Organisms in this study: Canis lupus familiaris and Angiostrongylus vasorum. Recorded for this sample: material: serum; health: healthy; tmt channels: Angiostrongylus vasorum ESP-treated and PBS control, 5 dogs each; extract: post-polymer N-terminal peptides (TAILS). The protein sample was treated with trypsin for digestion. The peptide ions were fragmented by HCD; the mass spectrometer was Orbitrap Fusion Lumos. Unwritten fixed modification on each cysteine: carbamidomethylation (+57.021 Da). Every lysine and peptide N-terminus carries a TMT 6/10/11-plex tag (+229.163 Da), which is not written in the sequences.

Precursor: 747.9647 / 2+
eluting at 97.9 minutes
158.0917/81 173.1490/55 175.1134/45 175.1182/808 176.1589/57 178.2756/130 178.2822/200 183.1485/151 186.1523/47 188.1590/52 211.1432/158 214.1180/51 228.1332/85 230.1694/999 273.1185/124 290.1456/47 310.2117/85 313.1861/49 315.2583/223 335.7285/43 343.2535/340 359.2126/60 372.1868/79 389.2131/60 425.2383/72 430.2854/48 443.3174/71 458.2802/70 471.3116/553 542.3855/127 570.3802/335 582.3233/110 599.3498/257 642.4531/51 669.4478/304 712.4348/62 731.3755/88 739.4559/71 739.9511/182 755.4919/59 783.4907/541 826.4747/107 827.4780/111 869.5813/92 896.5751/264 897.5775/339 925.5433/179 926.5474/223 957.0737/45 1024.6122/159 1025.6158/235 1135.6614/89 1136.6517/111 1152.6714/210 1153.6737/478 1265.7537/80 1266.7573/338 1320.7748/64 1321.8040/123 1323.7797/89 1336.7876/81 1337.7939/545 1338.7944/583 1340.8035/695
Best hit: LQVVNLPIVDR
Chance of being right: 99%
Precursor error: +1.1 ppm | Intensity explained: 57% | Bond coverage: 9 of 10 | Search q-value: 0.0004 | Protein match: Prothrombin (F2, A0A8C0SEK6) | Location: 537-547 | Neutral mass: 1493.915 Da | Stretches of unproven order: P7-I8
Fragment assignments: 175.12 = y1; 290.15 = y2; 389.21 = y3; 599.35 = y5; 712.43 = y6; 826.47 = y7; 925.54 = y8; 1024.61 = y9; 1152.67 = y10; 343.25 = b1; 471.31 = b2; 570.38 = b3; 669.45 = b4; 783.49 = b5; 896.58 = b6; 158.09 = y1-NH3; 273.12 = y2-NH3; 372.19 = y3-NH3; 582.32 = y5-NH3; 315.26 = a1; 443.32 = a2; 542.39 = a3; 755.49 = a5; 739.46 = precursor-NH3^2; 183.15 = int LP-CO; 211.14 = int LP; 214.12 = int VN; 228.13 = int QV; 310.21 = int PIV; 313.19 = int VVN; 425.24 = int PIVD; 230.17 = whole tag; 827.48 = y7 13C